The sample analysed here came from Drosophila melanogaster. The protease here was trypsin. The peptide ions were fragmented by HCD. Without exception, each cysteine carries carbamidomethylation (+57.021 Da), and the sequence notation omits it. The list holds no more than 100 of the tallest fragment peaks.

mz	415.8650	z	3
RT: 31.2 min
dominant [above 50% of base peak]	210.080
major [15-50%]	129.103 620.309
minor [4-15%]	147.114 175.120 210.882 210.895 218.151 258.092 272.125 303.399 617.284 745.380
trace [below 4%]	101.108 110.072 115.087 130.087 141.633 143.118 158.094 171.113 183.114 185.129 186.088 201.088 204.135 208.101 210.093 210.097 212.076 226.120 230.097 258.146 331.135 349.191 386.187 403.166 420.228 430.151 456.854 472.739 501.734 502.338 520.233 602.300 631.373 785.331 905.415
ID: KDPCKPNACR, probability 0.90
Modifications: only the fixed ones; Formula: C49H84N18O16S2; Calculated mass: 1244.5754 Da; Precursor error: -1.8 ppm; Share of listed intensity explained: 12%; Bonds covered: 6 of 9; Protein: GH02741p1 (CG9865(uORF1), B7YZN8); Protein positions: 6-15; Protein's organism: Drosophila melanogaster; Stretches of unproven order: K1-D2, N7-C9
Peak identities:
175.120	y1
520.233	y4
617.284	y5
745.380	y6
905.415	y7
501.734	y8^2
158.094	y1-17
226.120	b2-18
101.108	a1